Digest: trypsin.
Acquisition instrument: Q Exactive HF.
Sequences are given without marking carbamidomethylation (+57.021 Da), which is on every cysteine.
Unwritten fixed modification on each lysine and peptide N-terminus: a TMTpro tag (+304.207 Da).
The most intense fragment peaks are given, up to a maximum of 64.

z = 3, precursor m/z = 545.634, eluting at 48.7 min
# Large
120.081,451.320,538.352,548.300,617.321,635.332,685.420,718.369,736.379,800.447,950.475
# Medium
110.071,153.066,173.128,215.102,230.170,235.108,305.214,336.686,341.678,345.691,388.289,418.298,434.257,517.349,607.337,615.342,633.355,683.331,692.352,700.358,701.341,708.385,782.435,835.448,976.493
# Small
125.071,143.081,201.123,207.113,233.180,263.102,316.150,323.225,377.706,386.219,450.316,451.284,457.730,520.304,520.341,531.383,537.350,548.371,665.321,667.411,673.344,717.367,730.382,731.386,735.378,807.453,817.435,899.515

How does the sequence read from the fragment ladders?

Given a precursor m/z of 545.634 and a charge of 3+, the neutral mass equals 1633.880 Da.

y ladder (C-terminus first), start = water + proton (19.018):
y1 451.320: +432.302 = K(+304.21)
y2 538.352: +87.032 = S
y3 685.420: +147.068 = F
y4 800.447: +115.027 = D
y5 899.515: +99.068 = V
Between the last y ion and the whole peptide (MH+): 735.37 = a gap, left open

b ladder from the N-terminus, baseline proton = 1.007:
b1 434.257: +433.250 = E with the terminal +304.21
b2 548.300: +114.043 = N
b3 635.332: +87.032 = S
b4 736.379: +101.047 = T
b5 835.448: +99.069 = V
b6 950.475: +115.027 = D
From: last b ion; to: whole peptide (MH+ - H2O); difference: 666.40 = a gap, left open

Match = ENSTVDFSK, mass (calc.) = 1633.881 Da.

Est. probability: 99%
Peak identities:
- immonium F, 120.081
- int TV-CO, 173.128
- int TV, 201.123
- int FS-CO, 207.113
- int VD, 215.102
- int FS, 235.108
- int DF, 263.102
- cleaved tag, 305.214
- int TVD, 316.150
- b1, 434.257
- y1, 451.320
- a2, 520.304
- y2-H2O, 520.341
- y2, 538.352
- b2, 548.300
- a3, 607.337
- b3-H2O, 617.321
- b3, 635.332
- y3-H2O, 667.411
- y3, 685.420
- a4, 708.385
- b4-H2O, 718.369
- b4, 736.379
- y4-H2O, 782.435
- y4, 800.447
- a5, 807.453
- b5-H2O, 817.435
- b5, 835.448
- y5, 899.515
- b6, 950.475